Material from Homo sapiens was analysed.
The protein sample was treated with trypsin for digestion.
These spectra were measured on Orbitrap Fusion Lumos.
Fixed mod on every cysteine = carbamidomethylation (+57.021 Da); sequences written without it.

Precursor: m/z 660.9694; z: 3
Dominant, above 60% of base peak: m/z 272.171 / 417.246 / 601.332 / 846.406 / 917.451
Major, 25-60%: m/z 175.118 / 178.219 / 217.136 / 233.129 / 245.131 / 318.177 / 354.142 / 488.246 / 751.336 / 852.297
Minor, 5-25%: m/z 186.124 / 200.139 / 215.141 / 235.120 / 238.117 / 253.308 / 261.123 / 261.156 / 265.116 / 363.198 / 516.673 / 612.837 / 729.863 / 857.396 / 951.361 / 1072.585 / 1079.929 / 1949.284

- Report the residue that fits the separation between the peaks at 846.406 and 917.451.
  The difference is 71.045, which corresponds to alanine (A), residue mass 71.037.

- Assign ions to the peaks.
  - 175.118: y1+
- 217.136: int. MI-CO
- 245.131: int. MI
- 272.171: y2+
- 354.142: b3-H2O+
- 488.246: y4+
- 601.332: y5+
- 846.406: y7+
- 852.297: b7+
- 917.451: y8+
- 951.361: b8+

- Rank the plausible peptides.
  {"EQNYSDDVLANMISEPR": "near certain, 99%"}

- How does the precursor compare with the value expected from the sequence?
  The calculated m/z is 660.9704, so the error is -1.6 ppm.

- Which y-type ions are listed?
  y1, y2, y4, y5, y7 and y8.

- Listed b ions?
  b7 and b8.

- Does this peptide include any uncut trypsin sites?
  The peptide contains none.